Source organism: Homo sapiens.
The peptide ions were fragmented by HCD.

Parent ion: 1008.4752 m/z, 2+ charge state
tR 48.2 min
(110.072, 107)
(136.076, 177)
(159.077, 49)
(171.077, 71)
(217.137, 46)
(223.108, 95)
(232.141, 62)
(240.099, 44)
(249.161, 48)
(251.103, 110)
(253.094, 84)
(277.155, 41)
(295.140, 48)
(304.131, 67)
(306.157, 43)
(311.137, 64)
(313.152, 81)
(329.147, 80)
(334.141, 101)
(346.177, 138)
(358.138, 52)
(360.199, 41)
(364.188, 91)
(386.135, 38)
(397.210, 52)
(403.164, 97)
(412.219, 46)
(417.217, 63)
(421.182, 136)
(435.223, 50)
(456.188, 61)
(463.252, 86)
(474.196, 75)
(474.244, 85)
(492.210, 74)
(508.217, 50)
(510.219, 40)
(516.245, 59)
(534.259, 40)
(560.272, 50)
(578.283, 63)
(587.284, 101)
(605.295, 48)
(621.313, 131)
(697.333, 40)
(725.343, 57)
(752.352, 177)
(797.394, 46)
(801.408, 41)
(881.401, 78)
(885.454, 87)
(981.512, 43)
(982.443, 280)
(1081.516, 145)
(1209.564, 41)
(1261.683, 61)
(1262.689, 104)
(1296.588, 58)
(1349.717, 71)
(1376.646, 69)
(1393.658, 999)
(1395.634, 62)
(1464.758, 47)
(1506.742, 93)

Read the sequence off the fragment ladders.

The precursor at m/z 1008.4752, charge 2+, has a neutral mass of 2014.936 Da.

y series, read from the C-terminus, beginning at water plus a proton (19.018):
y2 232.141: +213.123 = tentatively G + R, or N + V, order unknown
y3 360.199: +128.058 = Q
y4 474.244: +114.045 = N
y5 621.313: +147.069 = F
y6 752.352: +131.039 = M
y7 881.401: +129.049 = E
y8 982.443: +101.042 = T
y9 1081.516: +99.073 = V
y10 1209.564: +128.048 = Q
y11 1296.588: +87.024 = S
y12 1393.658: +97.070 = P
y13 1506.742: +113.084 = L/I
Step from the last y ion to MH+: 509.20 = residues left unassigned

The b-ion series, read from the N-terminus, with a start of 1.007 (one proton):
b2 159.077: +158.070 = tentatively A + S, or G + T, order unknown
b? 510.219: +351.142 = residues left unassigned
b? 1395.634: +885.415 = residues left unassigned

The steps fix <gap 158.070><gap 351.142>LPSQVTEMFNQ<gap 213.123>, where a mass stands for residues that they leave open. I and L are not distinguished.

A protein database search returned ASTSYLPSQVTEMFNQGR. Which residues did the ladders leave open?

158.070: AS, 158.069 by calculation
351.142: TSY, 351.143 by calculation
213.123: GR, 213.123 by calculation
Whole peptide: calculated 2014.942 Da, measured 2014.936.

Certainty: very strong, 99%
Peaks accounted for:
ion	m/z
Imm-Y	136.076
b2	159.077
internal SY-CO	223.108
y2	232.141
internal YL-CO	249.161
internal SY	251.103
internal YL	277.155
internal PSQ-H2O	295.140
internal PSQ	313.152
b4-H2O	329.147
internal SYL-H2O	346.177
y3	360.199
internal SYL	364.188
internal PSQV	412.219
y4	474.244
b5-H2O	492.210
b5	510.219
y10^2+	605.295
y5	621.313
y12^2+	697.333
y6	752.352
y7	881.401
y8	982.443
y9	1081.516
y10	1209.564
y11	1296.588
y12-NH3	1376.646
y12	1393.658
b13	1395.634
y13	1506.742
Probably co-isolated: MIPAHDSPLAALAFDASGTK, 2+, precursor 1007.01. Ions: y5 463.252, y6 578.283, y7 725.343, y13 1261.683